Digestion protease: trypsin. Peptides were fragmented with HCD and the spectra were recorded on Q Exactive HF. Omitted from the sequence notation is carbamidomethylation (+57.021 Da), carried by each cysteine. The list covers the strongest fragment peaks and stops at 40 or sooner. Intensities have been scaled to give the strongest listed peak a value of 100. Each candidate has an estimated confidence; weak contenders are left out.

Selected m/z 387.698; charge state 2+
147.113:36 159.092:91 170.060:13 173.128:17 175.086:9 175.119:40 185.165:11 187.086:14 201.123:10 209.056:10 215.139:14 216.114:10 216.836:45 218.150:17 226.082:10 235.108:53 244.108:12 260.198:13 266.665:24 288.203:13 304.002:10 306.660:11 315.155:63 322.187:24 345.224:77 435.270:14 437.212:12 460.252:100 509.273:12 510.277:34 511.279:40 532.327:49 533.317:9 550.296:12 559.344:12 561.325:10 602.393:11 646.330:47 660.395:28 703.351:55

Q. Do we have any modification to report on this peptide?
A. Negative.

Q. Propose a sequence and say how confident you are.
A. AGWDGLR (very high, 99%)

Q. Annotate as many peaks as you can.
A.
imm(W) 159.092
y1 175.119
internal-GW-28 216.114
internal-GW 244.108
y2 288.203
y5-17^2 315.155
y3 345.224
y4 460.252
y5 646.330
y6 703.351

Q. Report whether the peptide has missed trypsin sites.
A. Missed sites: 0.

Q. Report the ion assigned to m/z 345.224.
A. The annotation at m/z 345.224 is y3, which stands for the last 3 residues (GLR), charge 1+.

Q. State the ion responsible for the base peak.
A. m/z 460.252 is identified as y4, representing the last 4 residues (DGLR), charge 1+.